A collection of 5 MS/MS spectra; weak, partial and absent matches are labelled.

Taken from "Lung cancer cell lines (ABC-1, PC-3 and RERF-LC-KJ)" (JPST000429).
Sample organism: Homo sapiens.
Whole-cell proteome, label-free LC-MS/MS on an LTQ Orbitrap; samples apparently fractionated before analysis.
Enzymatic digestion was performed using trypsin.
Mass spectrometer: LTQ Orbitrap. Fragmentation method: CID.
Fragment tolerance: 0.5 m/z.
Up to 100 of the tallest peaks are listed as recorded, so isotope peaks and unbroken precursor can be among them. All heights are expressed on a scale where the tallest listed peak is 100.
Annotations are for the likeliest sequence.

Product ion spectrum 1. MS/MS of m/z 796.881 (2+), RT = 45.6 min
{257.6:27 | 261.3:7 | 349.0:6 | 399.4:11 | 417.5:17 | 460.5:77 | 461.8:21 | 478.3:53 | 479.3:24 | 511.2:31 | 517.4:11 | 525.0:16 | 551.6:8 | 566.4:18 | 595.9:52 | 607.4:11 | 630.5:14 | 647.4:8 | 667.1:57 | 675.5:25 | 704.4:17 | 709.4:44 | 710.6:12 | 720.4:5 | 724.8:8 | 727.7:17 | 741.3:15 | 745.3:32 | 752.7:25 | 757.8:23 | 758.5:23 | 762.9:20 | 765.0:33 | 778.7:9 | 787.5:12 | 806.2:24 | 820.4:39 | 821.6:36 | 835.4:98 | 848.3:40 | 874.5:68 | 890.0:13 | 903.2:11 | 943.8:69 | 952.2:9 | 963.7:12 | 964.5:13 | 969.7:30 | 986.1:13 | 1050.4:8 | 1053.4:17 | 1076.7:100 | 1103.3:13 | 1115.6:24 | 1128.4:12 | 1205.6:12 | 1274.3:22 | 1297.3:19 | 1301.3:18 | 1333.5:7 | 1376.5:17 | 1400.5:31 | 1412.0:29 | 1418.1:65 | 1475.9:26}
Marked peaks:
| m/z | ion |
|---|---|
| 261.3 | b2 |
| 349.0 | y2 |
| 478.3 | y3 |
| 517.4 | b4 |
| 607.4 | y4 |
| 630.5 | b5 |
| 667.1 | y10++ |
| 720.4 | y5 |
| 741.3 | b6-NH3 |
| 758.5 | b6 |
| 835.4 | y6 |
| 963.7 | y7 |
| 969.7 | b8-NH3 |
| 1076.7 | y8 |
| 1115.6 | b9 |
First choice: LM[+15.9949]QQLQDLEEC[+71.0371]R (confidence 0.90)

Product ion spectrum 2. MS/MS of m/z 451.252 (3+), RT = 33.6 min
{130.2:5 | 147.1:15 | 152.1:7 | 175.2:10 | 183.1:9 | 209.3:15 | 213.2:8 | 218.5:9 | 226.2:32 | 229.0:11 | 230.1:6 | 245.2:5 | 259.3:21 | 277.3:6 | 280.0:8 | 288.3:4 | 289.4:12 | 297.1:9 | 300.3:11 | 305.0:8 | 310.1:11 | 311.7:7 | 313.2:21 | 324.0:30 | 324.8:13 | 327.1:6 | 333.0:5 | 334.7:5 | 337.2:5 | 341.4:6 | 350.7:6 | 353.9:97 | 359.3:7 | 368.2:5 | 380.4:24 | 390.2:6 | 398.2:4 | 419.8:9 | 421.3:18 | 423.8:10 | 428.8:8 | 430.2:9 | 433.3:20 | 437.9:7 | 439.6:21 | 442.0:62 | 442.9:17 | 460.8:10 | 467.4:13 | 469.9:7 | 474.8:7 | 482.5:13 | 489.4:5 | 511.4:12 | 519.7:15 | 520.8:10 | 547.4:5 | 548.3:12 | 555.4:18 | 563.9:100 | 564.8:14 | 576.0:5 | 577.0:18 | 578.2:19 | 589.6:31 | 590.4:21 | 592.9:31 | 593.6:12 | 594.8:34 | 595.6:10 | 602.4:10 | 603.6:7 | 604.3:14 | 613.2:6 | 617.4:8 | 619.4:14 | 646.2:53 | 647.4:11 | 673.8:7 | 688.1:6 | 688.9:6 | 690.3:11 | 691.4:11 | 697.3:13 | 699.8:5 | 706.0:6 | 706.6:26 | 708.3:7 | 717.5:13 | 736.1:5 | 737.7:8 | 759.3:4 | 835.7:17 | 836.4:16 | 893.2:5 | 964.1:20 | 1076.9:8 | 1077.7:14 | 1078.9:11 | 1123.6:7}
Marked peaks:
| m/z | ion |
|---|---|
| 147.1 | y1 |
| 226.2 | b2 |
| 259.3 | b5++ |
| 297.1 | y5++ |
| 313.2 | y3-H2O |
| 324.0 | b6++ |
| 353.9 | y6++ |
| 380.4 | b7++ |
| 428.8 | b8-H2O++ |
| 437.9 | b8++ |
| 511.4 | b9++ |
| 563.9 | y10++ |
| 646.2 | b6 |
| 706.6 | y6 |
| 759.3 | b7 |
First choice: KPPPPELDM(ox)AIK (confidence 0.95)

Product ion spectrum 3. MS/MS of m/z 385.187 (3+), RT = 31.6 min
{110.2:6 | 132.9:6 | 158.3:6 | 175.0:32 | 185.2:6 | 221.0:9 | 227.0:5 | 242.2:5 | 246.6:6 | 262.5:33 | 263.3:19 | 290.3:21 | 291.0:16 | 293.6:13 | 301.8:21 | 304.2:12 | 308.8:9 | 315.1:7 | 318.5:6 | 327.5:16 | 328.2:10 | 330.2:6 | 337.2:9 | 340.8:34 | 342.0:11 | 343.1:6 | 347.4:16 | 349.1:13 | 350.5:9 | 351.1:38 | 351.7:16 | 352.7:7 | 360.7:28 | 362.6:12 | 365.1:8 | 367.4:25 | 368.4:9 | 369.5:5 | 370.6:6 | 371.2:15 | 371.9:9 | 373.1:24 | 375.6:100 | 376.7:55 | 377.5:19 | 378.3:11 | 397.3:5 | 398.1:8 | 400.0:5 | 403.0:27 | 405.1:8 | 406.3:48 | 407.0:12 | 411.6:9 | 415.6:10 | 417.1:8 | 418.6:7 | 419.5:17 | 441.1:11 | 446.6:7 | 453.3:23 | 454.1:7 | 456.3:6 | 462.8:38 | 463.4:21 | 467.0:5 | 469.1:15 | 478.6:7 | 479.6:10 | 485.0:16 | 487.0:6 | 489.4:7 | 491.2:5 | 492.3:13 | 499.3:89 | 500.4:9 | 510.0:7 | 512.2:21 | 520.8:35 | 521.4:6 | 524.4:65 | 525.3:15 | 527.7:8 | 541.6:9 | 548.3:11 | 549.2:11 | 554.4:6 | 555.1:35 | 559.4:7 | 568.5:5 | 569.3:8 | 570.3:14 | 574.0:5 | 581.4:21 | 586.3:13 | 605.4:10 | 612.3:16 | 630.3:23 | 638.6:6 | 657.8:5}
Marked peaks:
| m/z | ion |
|---|---|
| 349.1 | y3 |
| 411.6 | y8++ |
| 548.3 | b5 |
| 549.2 | y5 |
First choice: MSISEGTVSDK (confidence 0.55)

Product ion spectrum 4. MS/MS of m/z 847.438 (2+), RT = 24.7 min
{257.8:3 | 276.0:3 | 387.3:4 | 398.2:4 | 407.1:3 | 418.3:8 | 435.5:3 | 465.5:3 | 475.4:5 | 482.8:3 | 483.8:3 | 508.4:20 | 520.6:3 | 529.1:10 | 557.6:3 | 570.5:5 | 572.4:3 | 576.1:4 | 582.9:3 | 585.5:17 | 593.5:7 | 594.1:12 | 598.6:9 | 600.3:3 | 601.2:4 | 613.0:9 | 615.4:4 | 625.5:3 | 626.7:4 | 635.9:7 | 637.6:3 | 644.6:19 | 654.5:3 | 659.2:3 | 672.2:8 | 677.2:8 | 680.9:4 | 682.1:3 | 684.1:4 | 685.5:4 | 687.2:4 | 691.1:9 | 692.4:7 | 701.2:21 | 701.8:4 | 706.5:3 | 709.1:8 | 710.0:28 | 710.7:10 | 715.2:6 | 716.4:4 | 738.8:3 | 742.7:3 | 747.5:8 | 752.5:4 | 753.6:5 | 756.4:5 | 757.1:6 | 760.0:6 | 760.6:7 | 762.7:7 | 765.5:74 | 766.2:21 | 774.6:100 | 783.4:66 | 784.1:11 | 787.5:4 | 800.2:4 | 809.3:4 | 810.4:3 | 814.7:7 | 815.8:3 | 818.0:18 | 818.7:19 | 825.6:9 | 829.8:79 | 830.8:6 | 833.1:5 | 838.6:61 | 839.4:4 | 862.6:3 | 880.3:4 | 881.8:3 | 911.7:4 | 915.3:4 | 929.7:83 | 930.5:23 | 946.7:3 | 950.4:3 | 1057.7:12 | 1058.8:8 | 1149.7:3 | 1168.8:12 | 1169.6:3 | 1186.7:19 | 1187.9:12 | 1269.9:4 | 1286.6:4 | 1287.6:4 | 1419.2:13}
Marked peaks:
| m/z | ion |
|---|---|
| 508.4 | y4 |
| 594.1 | b10++ |
| 747.5 | b6-H2O |
| 765.5 | b6 |
| 838.6 | p-H2O++ |
| 862.6 | b7 |
| 929.7 | y8 |
| 930.5 | y8 13C |
| 1168.8 | b10-H2O |
| 1186.7 | b10 |
First choice: M(ox)EFLVEPVPKEGFR (confidence 0.75)

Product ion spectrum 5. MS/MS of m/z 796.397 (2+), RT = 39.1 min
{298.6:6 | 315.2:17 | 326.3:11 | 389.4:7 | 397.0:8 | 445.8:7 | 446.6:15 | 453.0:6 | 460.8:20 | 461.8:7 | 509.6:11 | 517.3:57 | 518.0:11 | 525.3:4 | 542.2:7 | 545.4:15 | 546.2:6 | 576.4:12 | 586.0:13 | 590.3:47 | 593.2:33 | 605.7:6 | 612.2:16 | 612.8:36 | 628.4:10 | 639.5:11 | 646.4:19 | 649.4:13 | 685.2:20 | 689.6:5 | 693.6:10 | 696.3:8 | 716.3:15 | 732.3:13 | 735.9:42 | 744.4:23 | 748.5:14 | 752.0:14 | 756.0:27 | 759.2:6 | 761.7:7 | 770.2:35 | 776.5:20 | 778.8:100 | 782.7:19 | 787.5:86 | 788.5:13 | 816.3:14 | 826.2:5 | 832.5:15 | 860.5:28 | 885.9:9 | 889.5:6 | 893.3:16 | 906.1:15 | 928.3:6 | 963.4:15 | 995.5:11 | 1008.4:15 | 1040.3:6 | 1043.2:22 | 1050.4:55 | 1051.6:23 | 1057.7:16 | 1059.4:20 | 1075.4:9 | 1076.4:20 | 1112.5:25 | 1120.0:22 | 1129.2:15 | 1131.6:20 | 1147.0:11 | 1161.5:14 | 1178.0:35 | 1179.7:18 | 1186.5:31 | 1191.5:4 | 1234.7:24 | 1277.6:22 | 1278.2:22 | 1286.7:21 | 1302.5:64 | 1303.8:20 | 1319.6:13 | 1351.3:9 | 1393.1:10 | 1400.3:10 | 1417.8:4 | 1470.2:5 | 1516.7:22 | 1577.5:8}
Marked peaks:
| m/z | ion |
|---|---|
| 315.2 | b3 |
| 389.4 | y3 |
| 517.3 | y5 |
| 525.3 | b5-NH3 |
| 542.2 | b5 |
| 612.2 | b6-NH3 |
| 639.5 | y12++ |
| 646.4 | y6 |
| 732.3 | y14++ |
| 759.2 | y7 |
| 787.5 | p-H2O++ |
| 816.3 | b8-NH3 |
| 889.5 | y8-NH3 |
| 906.1 | y8 |
| 928.3 | b9-H2O |
| 963.4 | y9 |
| 1050.4 | y10 |
| 1051.6 | y10 13C |
| 1075.4 | b10 |
| 1161.5 | y11-NH3 |
| 1186.5 | b12-NH3 |
| 1277.6 | y12 |
| 1302.5 | b13 |
| 1417.8 | b14 |
First choice: QSVVQSGM(ox)LEAGVDR (confidence 0.99)